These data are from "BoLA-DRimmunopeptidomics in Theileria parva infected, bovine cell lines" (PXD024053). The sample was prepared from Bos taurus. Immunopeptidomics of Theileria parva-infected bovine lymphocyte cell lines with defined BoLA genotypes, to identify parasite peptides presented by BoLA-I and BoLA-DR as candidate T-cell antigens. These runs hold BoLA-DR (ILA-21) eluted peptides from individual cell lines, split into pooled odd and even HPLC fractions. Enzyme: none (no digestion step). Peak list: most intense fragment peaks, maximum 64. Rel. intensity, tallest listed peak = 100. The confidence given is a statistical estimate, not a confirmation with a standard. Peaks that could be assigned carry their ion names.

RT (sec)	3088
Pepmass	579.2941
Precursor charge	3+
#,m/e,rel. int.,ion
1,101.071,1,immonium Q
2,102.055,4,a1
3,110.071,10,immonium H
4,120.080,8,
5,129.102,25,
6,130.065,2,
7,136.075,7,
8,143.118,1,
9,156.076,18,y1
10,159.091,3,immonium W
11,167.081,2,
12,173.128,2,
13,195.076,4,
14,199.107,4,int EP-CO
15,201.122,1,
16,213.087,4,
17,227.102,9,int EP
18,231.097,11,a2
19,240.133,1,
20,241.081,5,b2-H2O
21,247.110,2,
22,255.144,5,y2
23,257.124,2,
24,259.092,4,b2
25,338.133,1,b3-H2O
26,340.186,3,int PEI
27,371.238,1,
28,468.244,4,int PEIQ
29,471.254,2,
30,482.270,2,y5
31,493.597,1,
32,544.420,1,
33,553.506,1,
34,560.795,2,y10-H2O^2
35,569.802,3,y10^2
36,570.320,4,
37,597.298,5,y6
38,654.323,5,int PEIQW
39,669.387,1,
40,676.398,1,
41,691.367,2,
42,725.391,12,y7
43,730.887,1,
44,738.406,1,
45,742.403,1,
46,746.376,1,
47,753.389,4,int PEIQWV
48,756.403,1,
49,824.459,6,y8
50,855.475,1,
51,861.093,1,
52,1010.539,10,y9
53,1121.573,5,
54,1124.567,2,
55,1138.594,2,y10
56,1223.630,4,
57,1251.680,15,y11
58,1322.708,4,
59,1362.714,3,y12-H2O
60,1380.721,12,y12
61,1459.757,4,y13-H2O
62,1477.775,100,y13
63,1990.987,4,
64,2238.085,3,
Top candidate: EEPEIQWVKDGAVVH
Reliability: 99%
Runners-up: nothing close
Mods: none | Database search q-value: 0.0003 | Species: Bos taurus | Stretches of unproven order: G11-V13